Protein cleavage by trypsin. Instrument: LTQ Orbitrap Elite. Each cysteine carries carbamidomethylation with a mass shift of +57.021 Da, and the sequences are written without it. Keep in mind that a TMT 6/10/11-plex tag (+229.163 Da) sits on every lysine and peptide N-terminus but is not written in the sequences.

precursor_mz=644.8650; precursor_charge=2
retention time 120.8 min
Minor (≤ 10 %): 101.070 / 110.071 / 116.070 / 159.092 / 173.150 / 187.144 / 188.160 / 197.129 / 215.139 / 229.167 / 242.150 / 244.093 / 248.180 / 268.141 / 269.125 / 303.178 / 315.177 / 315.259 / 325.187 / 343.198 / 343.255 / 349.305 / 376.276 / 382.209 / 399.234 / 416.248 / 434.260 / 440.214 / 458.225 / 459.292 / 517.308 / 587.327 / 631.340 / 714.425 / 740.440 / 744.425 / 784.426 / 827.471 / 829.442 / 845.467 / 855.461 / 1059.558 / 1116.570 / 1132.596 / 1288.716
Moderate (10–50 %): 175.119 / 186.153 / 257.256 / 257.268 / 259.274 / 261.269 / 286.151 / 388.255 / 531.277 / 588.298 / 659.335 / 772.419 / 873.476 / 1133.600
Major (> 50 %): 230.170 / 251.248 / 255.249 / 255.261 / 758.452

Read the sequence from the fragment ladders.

The precursor ion (m/z 644.8650, charge 2+) has a neutral mass of 1287.715 Da.

For the y series, read from the C-terminus and start from water plus a proton (19.018):
y1 175.119: +156.101 = R
y2 303.178: +128.059 = Q
y4 517.308: +214.130 = maybe L/I + T; order not shown
y ion 758.452: +241.144 = maybe L/I + Q; order not shown
From: last y ion; to: whole peptide (MH+); difference: 530.27 = maybe D + W, after taking off the terminal +229.16; order not shown

Take a proton (1.007) as the start and read the b series from the N-terminus:
b1 416.248: +415.241 = W with the terminal +229.16
b2 531.277: +115.029 = a gap consistent with D
b3 588.298: +57.021 = G
b4 659.335: +71.037 = A
b5 772.419: +113.084 = L/I

Partial sequence: W[115.029 Da]GAL[214.130 Da]QR. Mass does not tell L from I, so L stands for either.

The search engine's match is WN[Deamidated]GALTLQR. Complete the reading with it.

N[Deamidated] weighs 115.027, for the gap of 115.029.
TL weighs 214.132, for the gap of 214.130.
Peptide mass: 1287.714 Da (calculated).

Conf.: 0.99
Peak labels: 175.119 [y1 +R]; 303.178 [y2 +Q]; 517.308 [y4 +TL]; 758.452 [y7 +GAL]; 416.248 [b1 +W]; 531.277 [b2 +N[Deamidated]]; 588.298 [b3 +G]; 659.335 [b4 +A]; 772.419 [b5 +L]; 286.151 [y2-NH3]; 399.234 [y3-NH3]; 740.440 [y7-H2O]; 855.461 [b6-H2O]; 388.255 [a1]; 631.340 [a4]; 744.425 [a5]; 1288.716 [parent]; 242.150 [GAL internal]; 244.093 [N[Deamidated]GA internal]; 325.187 [TLQ-H2O internal]; 343.198 [TLQ internal]; 101.070 [immonium Q]; 159.092 [immonium W]; 230.170 [whole tag]